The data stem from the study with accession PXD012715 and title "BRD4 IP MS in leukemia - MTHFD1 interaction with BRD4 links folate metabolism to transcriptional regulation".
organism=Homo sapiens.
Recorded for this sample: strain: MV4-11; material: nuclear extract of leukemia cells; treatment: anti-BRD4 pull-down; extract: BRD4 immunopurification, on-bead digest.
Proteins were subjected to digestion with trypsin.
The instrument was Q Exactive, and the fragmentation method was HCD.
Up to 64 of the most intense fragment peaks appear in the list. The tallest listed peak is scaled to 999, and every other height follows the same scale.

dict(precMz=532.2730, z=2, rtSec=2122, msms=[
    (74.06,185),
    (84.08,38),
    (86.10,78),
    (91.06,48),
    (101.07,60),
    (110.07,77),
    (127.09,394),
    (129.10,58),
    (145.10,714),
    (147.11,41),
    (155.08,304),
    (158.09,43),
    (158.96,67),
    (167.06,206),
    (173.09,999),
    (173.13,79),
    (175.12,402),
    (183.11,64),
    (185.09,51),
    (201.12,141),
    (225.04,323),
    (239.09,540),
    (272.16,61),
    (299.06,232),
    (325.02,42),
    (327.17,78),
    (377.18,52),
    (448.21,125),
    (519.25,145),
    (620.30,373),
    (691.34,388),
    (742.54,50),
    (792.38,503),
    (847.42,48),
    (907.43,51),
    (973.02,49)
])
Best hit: TAVTATAASDR
Probability: 99%
PTMs: none | Protein: Hepatoma-derived growth factor-related protein 2 (HDGFL2, Q7Z4V5) | Residues: 129-139 | Protein's organism: Homo sapiens | Neutral mass: 1062.531 Da
Interpreted peaks: a1 = 74.06 | a2 = 145.10 | b2-H2O = 155.08 | y1-NH3 = 158.09 | b2 = 173.09 | internal-VT-CO = 173.13 | y1 = 175.12 | internal-VT-H2O = 183.11 | internal-VT = 201.12 | b3 = 272.16 | y3 = 377.18 | y4 = 448.21 | y5 = 519.25 | y6 = 620.30 | y7 = 691.34 | y8 = 792.38